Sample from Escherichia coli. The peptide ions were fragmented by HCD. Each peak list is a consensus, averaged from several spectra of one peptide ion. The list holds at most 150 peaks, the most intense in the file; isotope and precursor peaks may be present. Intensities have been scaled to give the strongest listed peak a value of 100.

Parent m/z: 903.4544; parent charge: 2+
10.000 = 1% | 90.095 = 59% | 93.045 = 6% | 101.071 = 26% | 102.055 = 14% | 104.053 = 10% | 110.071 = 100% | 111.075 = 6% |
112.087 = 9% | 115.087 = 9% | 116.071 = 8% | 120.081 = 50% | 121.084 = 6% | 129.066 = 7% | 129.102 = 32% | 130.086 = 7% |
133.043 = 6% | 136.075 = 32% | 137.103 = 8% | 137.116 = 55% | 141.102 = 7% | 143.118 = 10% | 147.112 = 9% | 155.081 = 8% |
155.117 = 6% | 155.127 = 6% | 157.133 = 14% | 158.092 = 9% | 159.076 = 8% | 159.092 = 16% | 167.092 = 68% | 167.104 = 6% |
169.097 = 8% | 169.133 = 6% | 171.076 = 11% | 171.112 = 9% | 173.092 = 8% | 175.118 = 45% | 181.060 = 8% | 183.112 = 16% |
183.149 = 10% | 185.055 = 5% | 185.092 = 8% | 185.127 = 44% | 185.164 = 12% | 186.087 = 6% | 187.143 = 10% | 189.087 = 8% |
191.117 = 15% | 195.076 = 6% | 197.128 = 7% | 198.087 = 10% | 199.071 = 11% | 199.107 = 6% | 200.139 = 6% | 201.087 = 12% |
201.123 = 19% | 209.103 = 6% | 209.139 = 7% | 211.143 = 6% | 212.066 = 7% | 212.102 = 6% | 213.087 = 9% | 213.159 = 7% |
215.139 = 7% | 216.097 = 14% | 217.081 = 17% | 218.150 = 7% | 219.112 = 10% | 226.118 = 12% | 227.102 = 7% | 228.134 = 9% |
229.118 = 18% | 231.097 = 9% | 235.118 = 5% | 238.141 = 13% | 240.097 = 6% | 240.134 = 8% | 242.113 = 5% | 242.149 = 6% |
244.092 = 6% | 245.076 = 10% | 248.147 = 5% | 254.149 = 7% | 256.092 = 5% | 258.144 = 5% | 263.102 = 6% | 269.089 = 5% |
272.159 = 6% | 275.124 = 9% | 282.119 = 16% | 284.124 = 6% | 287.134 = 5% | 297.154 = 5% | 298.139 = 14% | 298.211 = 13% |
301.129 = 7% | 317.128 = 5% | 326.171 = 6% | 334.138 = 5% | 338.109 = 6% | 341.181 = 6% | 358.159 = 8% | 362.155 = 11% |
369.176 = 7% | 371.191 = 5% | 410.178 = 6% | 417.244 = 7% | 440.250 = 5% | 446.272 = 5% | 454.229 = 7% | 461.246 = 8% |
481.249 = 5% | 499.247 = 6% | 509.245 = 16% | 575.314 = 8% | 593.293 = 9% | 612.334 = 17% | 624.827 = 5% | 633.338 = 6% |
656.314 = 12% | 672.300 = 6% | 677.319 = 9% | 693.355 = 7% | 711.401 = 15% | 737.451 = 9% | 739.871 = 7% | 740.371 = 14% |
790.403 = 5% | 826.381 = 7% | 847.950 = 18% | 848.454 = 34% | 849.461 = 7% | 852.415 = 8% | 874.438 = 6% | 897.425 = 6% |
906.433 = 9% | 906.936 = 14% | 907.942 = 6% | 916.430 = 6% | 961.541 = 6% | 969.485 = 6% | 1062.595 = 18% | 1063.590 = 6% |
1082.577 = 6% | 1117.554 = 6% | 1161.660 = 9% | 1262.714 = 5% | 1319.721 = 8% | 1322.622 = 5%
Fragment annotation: 185.127: y1 +R[+10.0083], 371.191: y3 +GE, 499.247: y4 +Q, 612.334: y5 +L, 711.401: y6 +V, 848.454: y7 +H, 961.541: y8 +I, 1062.595: y9 +T, 1161.660: y10 +V, 1319.721: y12 +SA, 245.076: b2 +ED, 102.055: a1, 217.081: a2, 101.071: imm(Q), 110.071: imm(H), 111.075: imm(H) 13C, 849.461: y7 13C, 1063.590: y9 13C
Peptide: EDNQSAVTIHVLQGER[+10.0083], 99%
Mods: a heavy SILAC label on R16
Chemical formula: C68[13C]6H122N20[15N]4O28
From protein: Chaperone protein DnaK (dnaK, P0A6Y8)
Organism: Escherichia coli